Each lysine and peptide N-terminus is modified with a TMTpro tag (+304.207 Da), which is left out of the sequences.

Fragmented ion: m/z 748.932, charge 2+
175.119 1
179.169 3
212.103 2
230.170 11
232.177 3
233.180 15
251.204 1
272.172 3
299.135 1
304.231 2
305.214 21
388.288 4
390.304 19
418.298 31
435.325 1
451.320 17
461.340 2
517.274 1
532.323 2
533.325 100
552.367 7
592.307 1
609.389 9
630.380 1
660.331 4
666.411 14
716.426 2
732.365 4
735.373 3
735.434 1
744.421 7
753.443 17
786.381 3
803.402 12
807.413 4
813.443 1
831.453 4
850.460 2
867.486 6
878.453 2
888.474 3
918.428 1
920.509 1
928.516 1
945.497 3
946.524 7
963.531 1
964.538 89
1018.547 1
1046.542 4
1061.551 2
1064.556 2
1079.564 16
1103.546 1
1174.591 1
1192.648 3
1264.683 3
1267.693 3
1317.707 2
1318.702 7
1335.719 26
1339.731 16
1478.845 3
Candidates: {"IDPNSGGTK": 0.99}
Chemical formula: C52[13C]14H111N13[15N]4O21
Bonds covered: 8 of 8
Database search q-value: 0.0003
Neutral mass: 1495.849 Da
Fragment matches: int. PN = 212.10; int. PNS = 299.14; whole tag = 305.21; a1 = 390.30; b1 = 418.30; y1 = 451.32; b2 = 533.33; y2 = 552.37; y3 = 609.39; b3 = 630.38; y4 = 666.41; a4 = 716.43; y5-H2O = 735.43; b4 = 744.42; y5 = 753.44; b5-H2O = 813.44; b5 = 831.45; y6-NH3 = 850.46; y6 = 867.49; b6 = 888.47; b7 = 945.50; y7-H2O = 946.52; y7 = 964.54; a8 = 1018.55; b8 = 1046.54; y8-H2O = 1061.55; y8 = 1079.56

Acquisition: Organism: Mus musculus. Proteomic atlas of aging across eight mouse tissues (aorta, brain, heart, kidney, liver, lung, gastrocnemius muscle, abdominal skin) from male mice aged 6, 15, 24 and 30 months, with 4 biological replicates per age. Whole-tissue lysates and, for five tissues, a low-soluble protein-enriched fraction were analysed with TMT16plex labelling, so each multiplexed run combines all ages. Experimental condition: strain: C57BL/6J; genotype: wild type; mixed in run: ages 6, 15, 24 and 30 months. Proteins were proteolysed with trypsin. MS/MS acquired on Orbitrap Fusion Lumos.